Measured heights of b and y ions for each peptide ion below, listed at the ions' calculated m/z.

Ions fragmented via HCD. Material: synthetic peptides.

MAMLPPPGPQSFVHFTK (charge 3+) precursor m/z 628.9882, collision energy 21
'147.11','2' y1;
'203.08','8' b2;
'334.13','17' b3;
'447.21','9' b4;
'622.82','3' y11++;
'671.35','6' y12++;
'719.88','100' y13++;
'738.37','2' b7;
'776.42','8' y14++;
'841.94','5' y15++;
'877.46','4' y16++

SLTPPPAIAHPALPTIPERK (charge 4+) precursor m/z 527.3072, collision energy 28
'147.11','4' y1;
'201.12','7' b2;
'265.16','40' y4++;
'321.70','3' y5++;
'399.22','19' b4;
'420.75','12' y7++;
'432.26','3' y3;
'493.28','6' b10++;
'496.28','3' b5;
'505.30','2' y14+++;
'529.31','100' y4;
'537.65','3' y15+++;
'561.34','11' y10++;
'570.00','33' y16+++;
'577.32','6' b12++;
'633.86','32' b13++;
'642.39','7' y5;
'664.37','5' b7;
'732.91','30' b15++;
'789.46','3' b16++;
'805.97','7' y15++;
'840.49','8' y7;
'848.49','3' b9;
'854.50','10' y16++

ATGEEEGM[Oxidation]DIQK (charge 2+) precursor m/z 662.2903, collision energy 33
'147.11','39' y1;
'173.09','59' b2;
'230.11','5' b3;
'275.17','36' y2;
'354.17','1' y6++;
'359.16','18' b4;
'388.26','22' y3;
'483.22','4' y8++;
'488.20','8' b5;
'503.28','25' y4;
'547.74','2' y9++;
'576.25','4' y10++;
'617.24','3' b6;
'626.77','10' y11++;
'650.32','10' y5;
'674.26','2' b7;
'707.34','100' y6;
'821.30','1' b8;
'836.38','69' y7;
'936.33','4' b9;
'965.42','67' y8;
'1049.41','2' b10;
'1094.47','12' y9;
'1151.49','61' y10;
'1177.47','1' b11;
'1252.54','2' y11

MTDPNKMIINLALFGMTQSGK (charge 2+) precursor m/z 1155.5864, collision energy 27
'291.17','14' y3;
'520.27','15' y10++;
'520.27','15' y5;
'687.31','12' b6;
'708.33','35' y7;
'818.35','17' b7;
'855.40','38' y8;
'931.44','23' b8;
'968.49','29' y9;
'982.03','100' y18++;
'1039.52','31' y10;
'1039.54','31' y19++;
'1044.52','22' b9;
'1152.61','11' y11;
'1266.65','33' y12;
'1271.65','8' b11;
'1342.69','9' b12;
'1379.74','22' y13;
'1455.77','14' b13;
'1492.82','30' y14;
'1623.86','24' y15

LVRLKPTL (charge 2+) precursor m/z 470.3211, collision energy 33
'132.10','58' y1;
'213.16','7' b2;
'233.15','21' y2;
'330.20','22' y3;
'354.25','30' b6++;
'369.26','14' b3;
'404.77','22' b7++;
'413.78','29' y7++;
'458.30','7' y4;
'482.34','5' b4;
'610.44','100' b5;
'826.55','11' y7

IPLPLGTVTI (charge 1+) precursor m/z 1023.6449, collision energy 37
'132.10','1' y1;
'211.14','100' b2;
'233.15','12' y2;
'324.23','15' b3;
'332.22','1' y3;
'421.28','21' b4;
'490.29','1' y5;
'534.36','2' b5;
'591.39','2' b6;
'603.37','1' y6;
'692.43','1' b7;
'700.42','12' y7;
'791.50','1' b8;
'813.51','1' y8;
'892.55','1' b9;
'910.56','1' y9

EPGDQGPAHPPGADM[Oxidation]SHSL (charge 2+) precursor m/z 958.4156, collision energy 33
'110.07','63' imm H;
'219.13','2' y2;
'356.19','26' y3;
'443.22','8' y4;
'527.21','2' b5;
'584.23','3' b6;
'590.26','18' y5;
'606.28','3' b13++;
'618.28','2' y12++;
'666.80','3' y13++;
'695.31','2' y14++;
'752.32','8' b8;
'759.34','3' y15++;
'833.35','11' y8;
'845.37','3' y17++;
'849.35','3' b17++;
'889.38','46' b9;
'892.87','3' b18++;
'893.89','3' y18++;
'930.40','18' y9;
'986.43','3' b10;
'1027.45','100' y10;
'1164.51','6' y11;
'1326.57','7' b14;
'1332.60','6' y13;
'1389.62','3' y14

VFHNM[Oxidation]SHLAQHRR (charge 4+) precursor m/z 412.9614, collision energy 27
'175.12','15' y1;
'247.14','10' b2;
'390.73','17' y6++;
'422.55','14' y10+++;
'459.26','14' y7++;
'468.23','100' y11+++;
'498.25','9' b4;
'517.26','54' y12+++;
'633.32','41' y10++

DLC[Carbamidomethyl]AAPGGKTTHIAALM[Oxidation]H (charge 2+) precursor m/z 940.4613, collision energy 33
'156.08','100' y1;
'229.12','27' b2;
'303.11','68' y2;
'389.15','73' b3;
'416.20','14' y3;
'460.19','57' b4;
'487.23','12' y4;
'531.22','21' b5;
'558.27','17' y5;
'626.83','5' y12++;
'671.35','10' y6;
'675.35','41' y13++;
'697.35','6' b14++;
'710.87','13' y14++;
'732.87','12' b15++;
'909.46','13' y8;
'1010.51','6' y9;
'1209.57','7' b12;
'1349.70','28' y13

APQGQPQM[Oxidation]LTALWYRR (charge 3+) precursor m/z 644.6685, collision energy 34
'169.10','28' b2;
'175.12','32' y1;
'297.16','7' b3;
'340.68','2' y4++;
'354.18','12' b4;
'397.23','1' y5++;
'432.75','5' y6++;
'482.24','15' b5;
'483.27','8' y7++;
'494.28','5' y3;
'539.81','10' y8++;
'613.33','8' y9++;
'677.36','7' y10++;
'680.36','8' y4;
'725.88','100' y11++;
'789.91','10' y12++;
'793.45','3' y5;
'818.42','83' y13++;
'864.48','4' y6;
'882.45','40' y14++;
'930.98','5' y15++;
'965.53','2' y7